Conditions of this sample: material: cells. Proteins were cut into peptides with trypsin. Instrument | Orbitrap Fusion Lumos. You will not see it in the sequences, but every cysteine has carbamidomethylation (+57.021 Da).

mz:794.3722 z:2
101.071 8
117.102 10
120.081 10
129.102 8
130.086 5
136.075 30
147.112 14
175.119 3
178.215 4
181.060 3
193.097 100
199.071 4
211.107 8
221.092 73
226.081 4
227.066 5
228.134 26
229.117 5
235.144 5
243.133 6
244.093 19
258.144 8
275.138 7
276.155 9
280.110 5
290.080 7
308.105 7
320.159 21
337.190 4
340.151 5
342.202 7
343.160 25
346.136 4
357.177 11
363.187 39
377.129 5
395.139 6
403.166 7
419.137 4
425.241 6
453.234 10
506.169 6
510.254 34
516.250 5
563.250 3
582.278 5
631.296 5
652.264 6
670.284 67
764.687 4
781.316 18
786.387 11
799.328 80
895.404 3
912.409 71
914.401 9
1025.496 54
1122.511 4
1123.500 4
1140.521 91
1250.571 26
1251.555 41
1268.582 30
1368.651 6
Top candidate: GYVQDLLECFSEK (confidence 99%)
Modified residues: only the fixed ones
Chemical formula: C70H106N16O24S
Theoretical neutral mass: 1586.7287 Da
Precursor error: +0.7 ppm
Intensity explained: 88%
Cleavages seen: 11 of 12
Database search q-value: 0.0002
Neutral mass: 1586.730 Da
Order taken from the database: G1-Y2
Labelled peaks: Q immonium 101.071, F immonium 120.081, y1-H2O 129.102, y1-NH3 130.086, Y immonium 136.075, y1 147.112, a2 193.097, b2 221.092, int(VQ) 228.134, int(DL) 229.117, int(LE) 243.133, int(QD) 244.093, y2-H2O 258.144, y2 276.155, int(CF-CO) 280.110, int(EC) 290.080, int(CF) 308.105, b3 320.159, int(DLL) 342.202, int(VQD) 343.160, int(QDL) 357.177, y3 363.187, int(CFS-H2O) 377.129, int(CFS) 395.139, int(LEC) 403.166, y4 510.254, int(LLEC) 516.250, b5 563.250, y5 670.284, y6-H2O 781.316, y6 799.328, y7 912.409, y8 1025.496, y9-H2O 1122.511, y9-NH3 1123.500, y9 1140.521, y10-H2O 1250.571, y10-NH3 1251.555, y10 1268.582